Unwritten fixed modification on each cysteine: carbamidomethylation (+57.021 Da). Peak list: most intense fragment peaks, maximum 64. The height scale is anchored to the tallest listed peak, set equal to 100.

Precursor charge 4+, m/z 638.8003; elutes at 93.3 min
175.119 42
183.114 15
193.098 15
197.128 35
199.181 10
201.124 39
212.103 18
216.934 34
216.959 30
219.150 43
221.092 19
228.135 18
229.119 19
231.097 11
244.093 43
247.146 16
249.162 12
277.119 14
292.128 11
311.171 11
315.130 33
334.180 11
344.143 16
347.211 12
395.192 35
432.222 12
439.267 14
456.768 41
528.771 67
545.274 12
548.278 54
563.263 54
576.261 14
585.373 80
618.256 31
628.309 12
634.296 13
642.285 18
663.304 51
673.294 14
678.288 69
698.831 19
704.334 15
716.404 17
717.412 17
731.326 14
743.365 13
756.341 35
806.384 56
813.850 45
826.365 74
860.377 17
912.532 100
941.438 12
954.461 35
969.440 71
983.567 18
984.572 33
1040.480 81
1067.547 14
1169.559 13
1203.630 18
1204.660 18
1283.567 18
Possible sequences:
#1 VFTQSYSLDDIDQAYKDMQER - 90%
Formula: C110H166N28O40S; Precursor error: +7.2 ppm; Intensity explained: 36%; Cleavages seen: 12 of 20; Observed mass: 2551.172 Da; Order not fixed by the main ion series: V1-F2, T3-L8, D12-Q13, Q19-E20
What each peak is: 175.119 (y1) | 432.222 (y3) | 563.263 (y4) | 678.288 (y5) | 806.384 (y6) | 969.440 (y7) | 1040.480 (y8) | 1283.567 (y10) | 642.285 (y10²⁺) | 698.831 (y11²⁺) | 756.341 (y12²⁺) | 813.850 (y13²⁺) | 247.146 (b2) | 576.261 (y9-NH3²⁺) | 545.274 (b5-H2O) | 219.150 (a2) | 634.296 (precursor-H2O⁴⁺) | 315.130 (int(DQA)) | 344.143 (int(LDD))

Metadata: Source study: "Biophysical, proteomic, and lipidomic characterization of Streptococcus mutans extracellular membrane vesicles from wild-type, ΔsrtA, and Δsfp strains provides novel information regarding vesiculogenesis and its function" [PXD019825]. Source organism: Streptococcus mutans serotype C. Recorded for this sample: material: cytoplasmic membrane; medium: Terleckyj defined medium; genotype: srtA deletion. Protease: trypsin. These spectra were measured on Q Exactive HF.